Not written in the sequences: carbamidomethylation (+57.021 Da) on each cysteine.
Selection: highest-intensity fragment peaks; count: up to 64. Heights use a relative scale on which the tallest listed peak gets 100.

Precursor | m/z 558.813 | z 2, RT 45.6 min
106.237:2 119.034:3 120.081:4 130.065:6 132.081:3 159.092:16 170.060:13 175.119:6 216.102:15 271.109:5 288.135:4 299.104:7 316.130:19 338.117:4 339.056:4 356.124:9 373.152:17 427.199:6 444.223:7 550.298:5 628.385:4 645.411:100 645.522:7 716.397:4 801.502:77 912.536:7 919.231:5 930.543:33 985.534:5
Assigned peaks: y5 645.41, y7 801.50, y8 930.54, b2 316.13, b3 373.15, immonium W 159.09, y8-H2O 912.54, y1 175.12, p-NH3^2 550.30, a2 288.14, y5-NH3 628.39, immonium F 120.08
Possible peptides:
  WEGVPIFLR (prob. 99%)
Calculated monoisotopic mass: 1115.6128 Da
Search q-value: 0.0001
Organism: Ferrimicrobium acidiphilum
Neutral mass: 1115.611 Da

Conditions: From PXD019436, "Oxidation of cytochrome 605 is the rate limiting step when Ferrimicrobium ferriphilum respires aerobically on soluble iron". Sample species: Ferrimicrobium acidiphilum DSM 19497. The study asks which respiratory proteins let the acidophilic actinobacterium Ferrimicrobium acidiphilum oxidise extracellular ferrous iron, combining in situ absorbance kinetics on intact cells with genomic and proteomic analysis. For the proteome, a single cell pellet was digested and fractionated offline into 12 fractions, each analysed by LC-MS/MS. Recorded for this sample: strain: DSM 19497; material: cells. Digestion of the proteins employed trypsin. Instrument: Orbitrap Fusion (fragmentation by HCD).